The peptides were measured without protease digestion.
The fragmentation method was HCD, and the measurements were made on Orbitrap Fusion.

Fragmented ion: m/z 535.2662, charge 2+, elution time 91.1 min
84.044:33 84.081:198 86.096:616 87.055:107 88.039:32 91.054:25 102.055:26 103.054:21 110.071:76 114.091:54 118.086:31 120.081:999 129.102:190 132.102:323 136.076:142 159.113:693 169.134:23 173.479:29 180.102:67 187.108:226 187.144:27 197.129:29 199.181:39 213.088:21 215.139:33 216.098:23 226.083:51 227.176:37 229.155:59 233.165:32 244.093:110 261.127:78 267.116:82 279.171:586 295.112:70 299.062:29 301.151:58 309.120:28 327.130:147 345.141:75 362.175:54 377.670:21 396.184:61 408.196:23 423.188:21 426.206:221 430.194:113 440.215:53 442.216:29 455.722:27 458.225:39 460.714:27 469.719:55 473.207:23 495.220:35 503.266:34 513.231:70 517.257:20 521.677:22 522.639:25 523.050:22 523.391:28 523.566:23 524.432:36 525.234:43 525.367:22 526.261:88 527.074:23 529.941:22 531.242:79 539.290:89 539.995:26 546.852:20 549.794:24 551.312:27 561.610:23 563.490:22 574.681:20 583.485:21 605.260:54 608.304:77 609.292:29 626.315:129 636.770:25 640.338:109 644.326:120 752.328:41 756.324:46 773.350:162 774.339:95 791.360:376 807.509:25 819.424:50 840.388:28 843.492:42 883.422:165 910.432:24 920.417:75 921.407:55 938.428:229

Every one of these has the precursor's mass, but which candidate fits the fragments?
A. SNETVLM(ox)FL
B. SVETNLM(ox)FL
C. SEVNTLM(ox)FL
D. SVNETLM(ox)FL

D, SVNETLM(ox)FL. Matched ions (b and y): 8 for A, 10 for B, 10 for C and 13 for D.

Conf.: 0.99
What each peak is: 132.102 = y1; 279.171 = y2; 426.206 = y3; 539.290 = y4; 640.338 = y5; 883.422 = y7; 187.108 = b2; 301.151 = b3; 430.194 = b4; 531.242 = b5; 644.326 = b6; 791.360 = b7; 938.428 = b8; 114.091 = y1-H2O; 408.196 = y3-H2O; 819.424 = y7-CH4SO; 513.231 = b5-H2O; 626.315 = b6-H2O; 773.350 = b7-H2O; 774.339 = b7-NH3; 920.417 = b8-H2O; 921.407 = b8-NH3; 159.113 = a2; 910.432 = a8; 503.266 = precursor-CH4SO++; 526.261 = precursor-H2O++; 187.144 = int. TL-CO; 197.129 = int. TL-H2O; 215.139 = int. TL; 216.098 = int. NE-CO; 226.083 = int. NE-H2O; 244.093 = int. NE; 261.127 = int. LM(ox); 267.116 = int. M(ox)F-CO; 295.112 = int. M(ox)F; 327.130 = int. NET-H2O; 345.141 = int. NET; 362.175 = int. TLM(ox); 458.225 = int. NETL; 84.044 = Imm-E-H2O; 86.096 = Imm-L/I; 87.055 = Imm-N; 102.055 = Imm-E; 120.081 = Imm-F